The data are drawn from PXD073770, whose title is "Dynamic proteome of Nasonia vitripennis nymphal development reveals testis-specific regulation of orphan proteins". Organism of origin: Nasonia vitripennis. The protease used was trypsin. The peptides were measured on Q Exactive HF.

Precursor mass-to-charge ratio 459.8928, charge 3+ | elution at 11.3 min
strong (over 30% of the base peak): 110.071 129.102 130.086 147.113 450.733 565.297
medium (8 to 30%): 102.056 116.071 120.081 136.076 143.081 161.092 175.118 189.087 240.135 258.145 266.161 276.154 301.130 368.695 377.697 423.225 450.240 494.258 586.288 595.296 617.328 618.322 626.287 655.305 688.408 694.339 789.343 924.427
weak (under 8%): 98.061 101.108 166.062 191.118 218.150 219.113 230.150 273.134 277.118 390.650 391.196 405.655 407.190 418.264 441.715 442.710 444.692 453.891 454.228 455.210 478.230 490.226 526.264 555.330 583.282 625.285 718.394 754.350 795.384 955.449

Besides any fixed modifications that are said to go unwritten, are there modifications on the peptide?
Nope.

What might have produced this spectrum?
STHKETEAAFEK
Estimated probability: 99%

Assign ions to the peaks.
101.108,immonium K
102.056,immonium E
110.071,immonium H
120.081,immonium F
129.102,y1-H2O
130.086,y1-NH3
143.081,internal-AA
147.113,y1
161.092,a2
189.087,b2
219.113,b4-NH3²⁺
258.145,y2-H2O
266.161,internal-HK
276.154,y2
277.118,internal-FE
407.190,b7²⁺
423.225,y3
442.710,b8²⁺
453.891,precursor-H2O³⁺
454.228,precursor-H2O³⁺ isotope
478.230,b9²⁺
494.258,y4
565.297,y5
583.282,b5
586.288,y10-H2O²⁺
595.296,y10²⁺
694.339,y6
795.384,y7
924.427,y8
955.449,b9

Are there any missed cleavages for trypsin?
Uncut after K4; total 1.

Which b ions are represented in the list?
b2, b5, b7, b8 and b9.

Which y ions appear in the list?
y1, y2, y3, y4, y5, y6, y7, y8 and y10.